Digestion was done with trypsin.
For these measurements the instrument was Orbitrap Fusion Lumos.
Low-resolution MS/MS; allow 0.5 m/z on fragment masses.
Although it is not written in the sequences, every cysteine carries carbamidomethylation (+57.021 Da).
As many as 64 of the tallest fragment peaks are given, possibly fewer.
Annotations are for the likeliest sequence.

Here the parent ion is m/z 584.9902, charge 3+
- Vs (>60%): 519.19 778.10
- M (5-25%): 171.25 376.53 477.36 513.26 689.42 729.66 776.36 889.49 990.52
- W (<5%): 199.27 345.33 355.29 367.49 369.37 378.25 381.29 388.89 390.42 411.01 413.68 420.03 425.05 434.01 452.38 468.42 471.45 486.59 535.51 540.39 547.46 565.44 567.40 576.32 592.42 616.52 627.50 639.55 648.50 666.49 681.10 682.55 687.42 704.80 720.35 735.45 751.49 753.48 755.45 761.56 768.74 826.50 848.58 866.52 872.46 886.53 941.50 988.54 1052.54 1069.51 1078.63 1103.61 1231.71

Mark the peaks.
| m/z | ion |
|---|---|
| 477.36 | y4 |
| 592.42 | y5 |
| 689.42 | y6 |
| 345.33 | y6^2+ |
| 776.36 | y7 |
| 388.89 | y7^2+ |
| 889.49 | y8 |
| 990.52 | y9 |
| 1103.61 | y10 |
| 1231.71 | y11 |
| 616.52 | y11^2+ |
| 729.66 | y13^2+ |
| 778.10 | y14^2+ |
| 519.19 | y14^3+ |
| 199.27 | b2 |
| 171.25 | a2 |

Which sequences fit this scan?
* VVPPEKLTISPDCGLK (prob. 99%)

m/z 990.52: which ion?
Assignment for m/z 990.52: y9, i.e. the last 9 residues (TISPDCGLK), charge 1+.

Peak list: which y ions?
y4, y5, y6, y7, y8, y9, y10, y11, y13 and y14.